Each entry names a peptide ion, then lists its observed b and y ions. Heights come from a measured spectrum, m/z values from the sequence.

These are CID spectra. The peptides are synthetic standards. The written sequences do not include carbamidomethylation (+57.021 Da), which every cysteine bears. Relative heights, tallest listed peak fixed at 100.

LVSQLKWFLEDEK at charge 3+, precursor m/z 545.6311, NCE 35
	213.160|5.0% [b2]
	276.155|2.0% [y2]
	391.182|2.0% [y3]
	428.250|1.0% [b4]
	483.732|3.0% [y7 2+]
	501.792|3.0% [b8 2+]
	520.225|3.0% [y4]
	604.322|2.0% [y9 2+]
	633.309|4.0% [y5]
	668.351|2.0% [y10 2+]
	669.429|1.0% [b6]
	680.369|5.0% [b11 2+]
	711.867|100.0% [y11 2+]
	761.401|5.0% [y12 2+]
	780.377|1.0% [y6]

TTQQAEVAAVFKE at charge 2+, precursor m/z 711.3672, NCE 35
	276.155|55.0% [y2]
	331.161|3.0% [b3]
	423.224|91.0% [y3]
	446.742|2.0% [y8 2+]
	459.220|9.0% [b4]
	482.261|3.0% [y9 2+]
	522.292|57.0% [y4]
	530.257|17.0% [b5]
	546.290|5.0% [y10 2+]
	593.329|49.0% [y5]
	610.320|80.0% [y11 2+]
	637.841|19.0% [b12 2+]
	659.299|17.0% [b6]
	660.843|6.0% [y12 2+]
	664.366|42.0% [y6]
	758.368|26.0% [b7]
	763.435|20.0% [y7]
	829.405|27.0% [b8]
	892.477|41.0% [y8]
	900.442|48.0% [b9]
	963.515|40.0% [y9]
	999.511|100.0% [b10]
	1091.573|28.0% [y10]
	1146.579|69.0% [b11]
	1219.632|11.0% [y11]
	1274.674|1.0% [b12]

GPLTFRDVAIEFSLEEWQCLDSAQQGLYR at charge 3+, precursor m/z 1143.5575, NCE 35
	338.182|13.0% [y2]
	451.266|5.0% [y3]
	461.741|3.0% [y8 2+]
	479.261|1.0% [b9 2+]
	508.288|37.0% [y4]
	516.282|3.0% [b5]
	519.254|1.0% [y9 2+]
	575.796|1.0% [y10 2+]
	600.325|2.0% [b11 2+]
	636.346|39.0% [y5]
	655.812|3.0% [y11 2+]
	672.383|4.0% [b6]
	673.859|4.0% [b12 2+]
	717.375|5.0% [b13 2+]
	719.841|6.0% [y12 2+]
	764.405|72.0% [y6]
	773.917|3.0% [b14 2+]
	787.410|6.0% [b7]
	812.880|17.0% [y13 2+]
	835.442|41.0% [y7]
	838.438|4.0% [b15 2+]
	877.402|3.0% [y14 2+]
	886.478|18.0% [b8]
	902.959|13.0% [b16 2+]
	922.474|81.0% [y8]
	941.923|4.0% [y15 2+]
	957.515|19.0% [b9]
	995.999|20.0% [b17 2+]
	998.465|4.0% [y16 2+]
	1037.501|85.0% [y9]
	1041.981|7.0% [y17 2+]
	1060.028|55.0% [b18 2+]
	1070.599|52.0% [b10]
	1115.515|19.0% [y18 2+]
	1150.585|18.0% [y10]
	1180.037|10.0% [y19 2+]
	1196.586|32.0% [b20 2+]
	1199.642|24.0% [b11]
	1236.579|3.0% [y20 2+]
	1254.099|100.0% [b21 2+]
	1272.097|5.0% [y21 2+]
	1297.615|29.0% [b22 2+]
	1310.616|79.0% [y11]
	1321.631|4.0% [y22 2+]
	1333.134|54.0% [b23 2+]
	1346.710|19.0% [b12]
	1379.145|3.0% [y23 2+]
	1397.163|56.0% [b24 2+]
	1433.742|9.0% [b13]
	1438.674|43.0% [y12]
	1457.195|3.0% [y24 2+]
	1461.192|81.0% [b25 2+]
	1489.703|14.0% [b26 2+]
	1530.730|1.0% [y25 2+]
	1546.826|80.0% [b14]
	1624.754|21.0% [y13]
	1627.777|43.0% [b28 2+]
	1637.796|2.0% [y27 2+]
	1675.869|10.0% [b15]
	1753.796|10.0% [y14]
	1804.912|9.0% [b16]
	1882.839|4.0% [y15]
	1990.991|8.0% [b17]
	1995.923|2.0% [y16]

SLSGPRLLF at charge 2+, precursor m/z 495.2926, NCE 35
	166.086|17.0% [y1]
	201.123|27.0% [b2]
	279.170|10.0% [y2]
	288.155|7.0% [b3]
	345.177|3.0% [b4]
	356.211|2.0% [b7 2+]
	392.254|1.0% [y3]
	395.235|56.0% [y7 2+]
	412.753|24.0% [b8 2+]
	451.777|2.0% [y8 2+]
	598.331|3.0% [b6]
	645.408|15.0% [y5]
	702.430|19.0% [y6]
	711.415|16.0% [b7]
	789.462|100.0% [y7]
	824.499|44.0% [b8]

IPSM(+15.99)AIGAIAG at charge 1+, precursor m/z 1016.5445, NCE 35
	445.212|2.0% [b4]
	501.303|1.0% [y6]
	516.249|26.0% [b5]
	629.333|19.0% [b6]
	686.354|8.0% [b7]
	719.376|2.0% [y8]
	757.391|75.0% [b8]
	806.408|27.0% [y9]
	870.475|100.0% [b9]
	903.460|4.0% [y10]
	941.512|70.0% [b10]

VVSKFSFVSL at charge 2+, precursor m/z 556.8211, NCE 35
	199.144|21.1% [b2]
	219.134|17.1% [y2]
	286.176|1.3% [b3]
	318.202|6.6% [y3]
	398.224|15.8% [b7 2+]
	414.271|3.9% [b4]
	447.758|2.6% [b8 2+]
	457.753|2.6% [y8 2+]
	465.271|14.5% [y4]
	491.274|63.1% [b9 2+]
	507.287|3.9% [y9 2+]
	648.372|14.5% [b6]
	699.371|7.9% [y6]
	795.440|13.2% [b7]
	827.466|2.6% [y7]
	894.508|29.0% [b8]
	914.498|100.0% [y8]
	981.540|3.9% [b9]
	1013.567|2.6% [y9]

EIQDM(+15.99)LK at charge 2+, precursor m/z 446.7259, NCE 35
	147.113|15.0% [y1]
	243.134|7.0% [b2]
	260.197|22.0% [y2]
	261.633|3.0% [y4 2+]
	325.663|50.0% [y5 2+]
	371.193|4.0% [b3]
	382.205|3.0% [y6 2+]
	407.232|14.0% [y3]
	522.259|100.0% [y4]
	633.255|16.0% [b5]
	650.318|30.0% [y5]
	746.339|4.0% [b6]
	763.402|3.0% [y6]

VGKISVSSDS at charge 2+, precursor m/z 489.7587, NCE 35
	157.097|3.0% [b2]
	221.077|9.0% [y2]
	243.158|2.0% [b5 2+]
	285.192|7.0% [b3]
	308.109|4.0% [y3]
	336.208|1.0% [b7 2+]
	379.724|4.0% [b8 2+]
	395.141|23.0% [y4]
	398.276|12.0% [b4]
	411.714|2.0% [y8 2+]
	437.237|100.0% [b9 2+]
	440.225|2.0% [y9 2+]
	485.308|2.0% [b5]
	581.241|7.0% [y6]
	584.377|41.0% [b6]
	671.409|12.0% [b7]
	694.325|7.0% [y7]
	758.441|10.0% [b8]
	822.420|4.0% [y8]
	873.468|8.0% [b9]
	879.442|7.0% [y9]

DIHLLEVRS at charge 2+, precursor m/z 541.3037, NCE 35
	262.151|4.0% [y2]
	361.219|28.0% [y3]
	366.177|34.0% [b3]
	427.248|100.0% [y7 2+]
	479.261|23.0% [b4]
	483.790|31.0% [y8 2+]
	488.782|31.0% [b8 2+]
	490.262|20.0% [y4]
	592.345|10.0% [b5]
	603.346|50.0% [y5]
	716.430|45.0% [y6]
	721.388|13.0% [b6]
	820.456|2.0% [b7]
	853.489|7.0% [y7]

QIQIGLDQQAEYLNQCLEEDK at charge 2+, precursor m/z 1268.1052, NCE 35
	370.208|1.0% [b3]
	391.182|4.0% [y3]
	483.293|4.0% [b4]
	520.225|8.0% [y4]
	540.314|2.0% [b5]
	633.309|9.0% [y5]
	653.398|5.0% [b6]
	656.298|2.0% [y10 2+]
	768.425|6.0% [b7]
	793.340|27.0% [y6]
	896.484|5.0% [b8]
	921.398|18.0% [y7]
	941.910|1.0% [y15 2+]
	1024.542|7.0% [b9]
	1026.963|6.0% [y17 2+]
	1035.441|100.0% [y8]
	1083.505|23.0% [y18 2+]
	1095.579|9.0% [b10]
	1147.534|31.0% [y19 2+]
	1148.525|71.0% [y9]
	1204.076|14.0% [y20 2+]
	1224.622|25.0% [b11]
	1311.589|87.0% [y10]
	1387.685|14.0% [b12]
	1440.631|52.0% [y11]
	1500.769|22.0% [b13]
	1511.668|62.0% [y12]
	1614.812|8.0% [b14]
	1639.727|24.0% [y13]
	1742.871|9.0% [b15]
	1767.785|31.0% [y14]
	1882.812|32.0% [y15]
	1902.901|4.0% [b16]
	1995.896|7.0% [y16]

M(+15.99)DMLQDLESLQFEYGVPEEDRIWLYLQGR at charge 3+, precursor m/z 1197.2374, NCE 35
	473.283|1.0% [y4]
	507.194|2.0% [b4]
	602.851|6.0% [y9 2+]
	635.253|2.0% [b5]
	636.346|4.0% [y5]
	660.365|4.0% [y10 2+]
	724.886|3.0% [y11 2+]
	749.430|2.0% [y6]
	750.280|4.0% [b6]
	789.407|2.0% [y12 2+]
	837.934|100.0% [y13 2+]
	863.364|3.0% [b7]
	887.468|7.0% [y14 2+]
	915.979|27.0% [y15 2+]
	935.510|5.0% [y7]
	992.406|6.0% [b8]
	997.510|21.0% [y16 2+]
	1048.594|3.0% [y8]
	1062.031|17.0% [y17 2+]
	1079.438|2.0% [b9]
	1204.695|2.0% [y9]
	1256.137|12.0% [y20 2+]
	1271.559|1.0% [b21 2+]
	1299.653|38.0% [y21 2+]
	1320.581|3.0% [b11]
	1364.174|31.0% [y22 2+]
	1420.716|22.0% [y23 2+]
	1467.649|2.0% [b12]
	1478.230|24.0% [y24 2+]
	1542.259|3.0% [y25 2+]
	1596.692|2.0% [b13]
	1598.801|7.0% [y26 2+]
	1759.755|1.0% [b14]
	1915.845|6.0% [b16]

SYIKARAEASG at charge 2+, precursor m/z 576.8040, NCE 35
	234.108|1.0% [y3]
	251.103|46.0% [b2]
	360.214|3.0% [b6 2+]
	363.151|1.0% [y4]
	364.187|14.0% [b3]
	395.214|28.0% [y8 2+]
	434.188|3.0% [y5]
	451.756|100.0% [y9 2+]
	460.253|34.0% [b8 2+]
	492.282|6.0% [b4]
	495.772|28.0% [b9 2+]
	533.288|20.0% [y10 2+]
	539.288|80.0% [b10 2+]
	563.319|9.0% [b5]
	590.289|16.0% [y6]
	661.326|89.0% [y7]
	719.420|12.0% [b6]
	789.421|80.0% [y8]
	790.457|39.0% [b7]
	902.505|38.0% [y9]
	919.500|14.0% [b8]
	990.537|10.0% [b9]